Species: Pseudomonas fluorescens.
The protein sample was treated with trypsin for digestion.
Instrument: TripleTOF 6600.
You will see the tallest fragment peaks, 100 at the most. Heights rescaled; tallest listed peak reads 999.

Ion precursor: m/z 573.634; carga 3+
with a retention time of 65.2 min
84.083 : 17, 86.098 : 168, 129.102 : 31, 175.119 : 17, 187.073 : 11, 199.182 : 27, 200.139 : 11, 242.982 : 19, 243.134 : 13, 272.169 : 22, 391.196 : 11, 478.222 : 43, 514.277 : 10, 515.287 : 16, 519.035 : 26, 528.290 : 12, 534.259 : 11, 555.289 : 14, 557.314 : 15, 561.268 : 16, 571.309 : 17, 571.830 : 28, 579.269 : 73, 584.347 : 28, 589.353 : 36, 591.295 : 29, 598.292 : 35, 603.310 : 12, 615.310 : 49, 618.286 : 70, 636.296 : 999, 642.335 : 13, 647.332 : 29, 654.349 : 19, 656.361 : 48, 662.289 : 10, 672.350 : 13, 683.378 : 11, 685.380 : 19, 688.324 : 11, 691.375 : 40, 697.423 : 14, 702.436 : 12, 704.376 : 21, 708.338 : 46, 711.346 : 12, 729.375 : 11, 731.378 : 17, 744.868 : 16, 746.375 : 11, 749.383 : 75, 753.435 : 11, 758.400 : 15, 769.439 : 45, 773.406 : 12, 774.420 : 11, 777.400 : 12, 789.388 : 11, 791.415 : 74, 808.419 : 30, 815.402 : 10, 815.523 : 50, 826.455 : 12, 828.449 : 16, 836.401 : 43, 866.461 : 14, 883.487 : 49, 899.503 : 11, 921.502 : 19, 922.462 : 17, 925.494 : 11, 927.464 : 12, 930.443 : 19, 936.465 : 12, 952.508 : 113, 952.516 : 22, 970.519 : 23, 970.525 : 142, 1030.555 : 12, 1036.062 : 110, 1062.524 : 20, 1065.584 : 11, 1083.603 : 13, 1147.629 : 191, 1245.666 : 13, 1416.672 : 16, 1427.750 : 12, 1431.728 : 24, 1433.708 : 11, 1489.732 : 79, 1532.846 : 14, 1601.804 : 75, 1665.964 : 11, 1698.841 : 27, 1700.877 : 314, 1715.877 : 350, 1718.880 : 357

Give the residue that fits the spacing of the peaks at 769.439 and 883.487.
Subtraction gives 114.048, which matches the residue mass of asparagine (N) (114.043).

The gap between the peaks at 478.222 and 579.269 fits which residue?
Peak-to-peak difference 101.047; matches threonine (T), residue mass 101.048.

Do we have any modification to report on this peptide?
No, none to report.

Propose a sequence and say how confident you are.
DAVKLELNSLGTSESR (0.99)

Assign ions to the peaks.
86.098 Imm-L/I
175.119 y1
187.073 b2
391.196 y3
478.222 y4
561.268 y5-H2O
579.269 y5
618.286 y6-H2O
636.296 y6
656.361 b6
729.375 b14²⁺
731.378 y7-H2O
749.383 y7
758.400 y14-NH3²⁺
769.439 b7
836.401 y8
866.461 b8-NH3
883.487 b8
952.508 b9-H2O
970.519 b9
1065.584 b10-H2O
1083.603 b10
1532.846 y14
1718.880 p

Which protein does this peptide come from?
Histidine--tRNA ligase (hisS, Q3K7B7), residues 160 to 175.

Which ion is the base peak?
m/z: 636.296 | Ion: y6 | Description: the last 6 residues (GTSESR), charge 1+

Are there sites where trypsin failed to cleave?
The count is 1, after K4.

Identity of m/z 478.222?
The peak at m/z 478.222 comes from y4, that is, the last 4 residues (SESR), charge 1+.